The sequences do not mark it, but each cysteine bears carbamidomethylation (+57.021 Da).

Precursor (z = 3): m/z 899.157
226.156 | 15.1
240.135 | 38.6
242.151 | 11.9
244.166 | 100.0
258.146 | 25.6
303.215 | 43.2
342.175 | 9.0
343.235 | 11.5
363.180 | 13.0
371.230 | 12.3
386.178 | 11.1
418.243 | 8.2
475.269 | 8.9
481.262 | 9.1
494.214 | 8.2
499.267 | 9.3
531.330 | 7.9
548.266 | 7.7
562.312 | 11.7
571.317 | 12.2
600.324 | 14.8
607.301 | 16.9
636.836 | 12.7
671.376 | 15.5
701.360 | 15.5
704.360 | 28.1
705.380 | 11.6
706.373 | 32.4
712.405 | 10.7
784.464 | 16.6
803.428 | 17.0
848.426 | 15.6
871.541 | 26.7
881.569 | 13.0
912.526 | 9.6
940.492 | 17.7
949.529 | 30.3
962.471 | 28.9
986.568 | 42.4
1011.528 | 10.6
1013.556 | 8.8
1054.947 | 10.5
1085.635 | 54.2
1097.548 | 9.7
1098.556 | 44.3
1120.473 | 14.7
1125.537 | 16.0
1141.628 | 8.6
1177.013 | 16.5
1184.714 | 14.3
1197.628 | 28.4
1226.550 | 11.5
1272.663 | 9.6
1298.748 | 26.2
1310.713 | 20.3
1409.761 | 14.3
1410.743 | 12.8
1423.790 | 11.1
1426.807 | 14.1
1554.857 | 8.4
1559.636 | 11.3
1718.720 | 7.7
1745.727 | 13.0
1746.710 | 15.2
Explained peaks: 548.266 = y5 | 704.360 = y7 | 803.428 = y8 | 940.492 = y9 | 1011.528 = y10 | 1098.556 = y11 | 1197.628 = y12 | 1310.713 = y13 | 1423.790 = y14 | 712.405 = y14 2+ | 1554.857 = y15 | 671.376 = b7 | 784.464 = b8 | 912.526 = b9 | 1013.556 = b10 | 1141.628 = b11 | 571.317 = b11 2+ | 1272.663 = b12 | 636.836 = b12 2+ | 258.146 = y2-H2O | 562.312 = b11-H2O 2+ | 371.230 = internal LVSA
Sequences that fit:
- KAVETAAIQTQMLLVSAHVGVNASEK, probability 0.99
Calculated mass: 2694.4375 Da
Bond coverage: 14 of 25
Neutral mass: 2694.449 Da
Residues the ladder does not order: K1-A7, G20-V21, N22-K26

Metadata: The sample derives from Bombyx mori. The sample: material: whole animal; time: pupa, day 3 post-pupation; stage: pupa. For digestion, trypsin was used. Tandem mass spectra were obtained on Orbitrap Exploris 480 by means of HCD fragmentation.